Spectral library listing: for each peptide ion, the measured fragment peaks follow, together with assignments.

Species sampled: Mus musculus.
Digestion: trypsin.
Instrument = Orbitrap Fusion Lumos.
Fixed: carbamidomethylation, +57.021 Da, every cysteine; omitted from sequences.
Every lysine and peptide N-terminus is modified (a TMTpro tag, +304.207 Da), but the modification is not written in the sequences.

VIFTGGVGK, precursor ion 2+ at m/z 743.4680
110.07[39%]
120.08[31%] [imm(F)]
136.08[21%]
155.08[6%]
158.09[7%]
159.09[8%]
167.08[6%]
169.10[6%]
169.13[5%]
173.15[8%]
175.12[23%]
175.16[6%]
183.15[6%]
187.07[5%]
230.17[58%]
232.18[11%]
248.19[6%]
269.12[6%]
272.17[6%]
279.18[6%]
305.21[66%] [whole tag]
319.19[5%]
321.21[7%]
322.19[6%]
323.22[27%]
362.23[5%]
376.25[7%]
376.29[48%] [a1]
388.29[16%]
390.30[5%]
399.17[6%]
404.28[100%] [b1]
406.26[11%]
418.30[8%]
420.24[13%]
433.27[16%]
451.32[51%] [y1]
489.37[9%] [a2]
491.29[5%]
508.34[32%] [y2]
517.37[45%] [b2]
539.29[6%]
546.36[8%]
556.32[7%]
564.40[5%]
607.41[5%] [y3]
664.43[32%] [b3]
669.40[24%]
713.39[5%]
721.45[16%] [y5]
734.44[6%]
734.89[9%]
765.48[9%] [b4]
822.50[20%] [b5]
879.52[15%] [b6]
925.53[5%]
950.60[5%] [a7]
969.57[13%] [y7]
978.59[7%] [b7]
1067.56[34%]
1082.65[10%] [y8]
1283.69[8%]
1325.79[6%]
1330.81[31%]
Conf.: firm

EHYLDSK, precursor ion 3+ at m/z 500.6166
110.07[37%] [imm(H)]
118.05[4%]
119.05[3%]
120.08[5%]
136.08[69%] [imm(Y)]
158.09[3%]
175.12[16%]
211.07[3%]
229.08[11%]
230.17[14%]
232.18[2%]
249.16[4%]
263.16[3%]
289.13[3%]
301.13[3%] [int. HY]
305.21[16%] [whole tag]
322.24[2%]
323.22[5%]
376.25[3%]
388.29[6%]
392.25[2%]
404.28[4%]
406.26[8%] [a1]
418.30[3%]
419.26[3%]
434.26[76%] [b1]
447.29[4%]
451.32[19%] [y1]
453.23[6%]
487.30[3%]
538.35[23%] [y2]
543.32[35%] [a2]
548.30[9%]
553.30[3%] [b2-H2O]
571.31[100%] [b2]
588.35[9%]
610.35[5%]
635.37[2%] [y3-H2O]
653.38[27%] [y3]
659.38[13%]
667.37[3%]
695.37[7%]
706.38[12%] [a3]
734.38[8%] [b3]
741.40[2%]
766.46[12%] [y4]
772.47[11%]
823.36[5%]
826.37[5%]
828.37[7%]
840.39[7%]
841.39[13%]
843.39[10%]
844.40[13%]
845.40[31%]
873.40[3%]
962.49[4%] [b5]
1000.52[20%]
1000.61[2%]
1180.73[3%]
1184.75[3%]
1186.75[5%]
1190.76[5%]
1343.87[10%]
Conf.: firm

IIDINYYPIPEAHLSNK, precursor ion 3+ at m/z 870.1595
110.07[29%] [imm(H)]
120.08[20%]
136.08[79%] [imm(Y)]
148.85[10%]
148.86[15%]
148.88[13%]
148.88[13%]
148.89[8%]
175.12[11%]
181.11[5%] [int. AH-CO]
183.15[14%] [int. PI-CO]
199.11[7%] [int. PE-CO]
201.12[5%] [int. LS]
209.10[9%] [int. AH]
211.14[7%] [int. PI]
223.15[6%] [int. HL-CO]
227.10[16%] [int. PE]
228.13[8%] [int. IN]
230.17[29%]
232.18[5%]
251.15[7%] [int. HL]
289.16[11%]
298.14[17%] [int. PEA]
305.21[38%] [whole tag]
323.22[15%]
366.14[7%]
376.15[9%]
388.29[12%]
390.30[23%] [a1]
404.28[9%]
406.26[7%]
407.20[10%]
408.26[5%]
418.30[42%] [b1]
435.20[11%] [int. PEAH]
436.25[15%]
451.32[53%] [y1]
475.32[7%]
520.29[10%]
531.38[22%] [b2]
535.32[13%]
548.28[10%] [int. PEAHL]
548.37[11%]
565.36[13%] [y2]
633.39[11%]
635.31[5%] [int. PEAHLS]
646.41[99%] [b3]
652.39[49%] [y3]
682.39[10%]
759.49[38%] [b4]
765.43[5%]
765.48[28%] [y4]
783.44[8%]
830.46[8%]
845.54[7%] [a5]
863.49[5%]
872.54[5%]
873.53[100%] [b5]
902.53[10%] [y5]
1008.60[10%] [a6]
1036.60[51%] [b6]
1043.55[7%]
1199.67[53%] [b7]
1409.80[9%] [b9]
Conf.: firm